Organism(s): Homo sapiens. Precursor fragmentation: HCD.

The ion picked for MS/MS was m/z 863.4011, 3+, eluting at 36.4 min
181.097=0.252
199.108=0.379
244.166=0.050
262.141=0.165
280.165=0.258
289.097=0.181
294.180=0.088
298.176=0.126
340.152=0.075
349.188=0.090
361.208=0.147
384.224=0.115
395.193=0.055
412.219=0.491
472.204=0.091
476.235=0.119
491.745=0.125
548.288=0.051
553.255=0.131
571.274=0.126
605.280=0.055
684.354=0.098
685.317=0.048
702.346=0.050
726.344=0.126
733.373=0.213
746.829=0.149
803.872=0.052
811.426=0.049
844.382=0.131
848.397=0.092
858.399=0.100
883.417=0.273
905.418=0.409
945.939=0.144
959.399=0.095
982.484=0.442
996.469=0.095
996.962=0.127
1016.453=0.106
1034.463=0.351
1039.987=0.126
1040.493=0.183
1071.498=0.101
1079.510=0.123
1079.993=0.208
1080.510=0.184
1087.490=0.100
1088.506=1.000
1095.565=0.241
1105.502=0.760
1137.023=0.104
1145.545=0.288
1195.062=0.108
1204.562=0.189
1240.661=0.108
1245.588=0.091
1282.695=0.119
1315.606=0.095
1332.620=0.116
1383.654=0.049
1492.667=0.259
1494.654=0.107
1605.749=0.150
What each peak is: b2-H2O (181.097), b2 (199.108), y2 (262.141), b3-H2O (280.165), internal C(cam)Q (289.097), b3 (298.176), y3 (361.208), a4 (384.224), b4-NH3 (395.193), b4 (412.219), internal PSTGE (472.204), y4 (476.235), y10 2+ (553.255), internal PSTGEV (571.274), y5 (605.280), y6 (733.373), y13 2+ (746.829), y15-NH3 2+ (844.382), y7 (848.397), b9 (883.417), y8 (905.418), y17 2+ (945.939), b10 (982.484), y18 2+ (996.469), y18 2+ M+1 (996.962), y9-H2O (1016.453), y9 (1034.463), y19 2+ (1039.987), y19 2+ M+1 (1040.493), y20-H2O 2+ (1079.510), y20-NH3 2+ (1079.993), y10-H2O (1087.490), y20 2+ (1088.506), b11 (1095.565), y10 (1105.502), y21-NH3 2+ (1137.023), y21 2+ (1145.545), y22 2+ (1195.062), y11 (1204.562), y23 2+ (1245.588), y12-NH3 (1315.606), y12 (1332.620), b13 (1383.654), y13 (1492.667), y14 (1605.749)
Peptide call: PTVNPSTGEVIC(cam)QVAEGDKEDVDK isolated at M+1 - good, 90%
Calculated mass: 2586.2119 Da; Matched intensity: 85%; Bonds covered: 21 of 23; Source protein: Aldehyde dehydrogenase, mitochondrial (ALDH2, P05091); Precursor neutral mass: 2587.181 Da (M+1 peak); Order taken from the database: G8-E9, D23-K24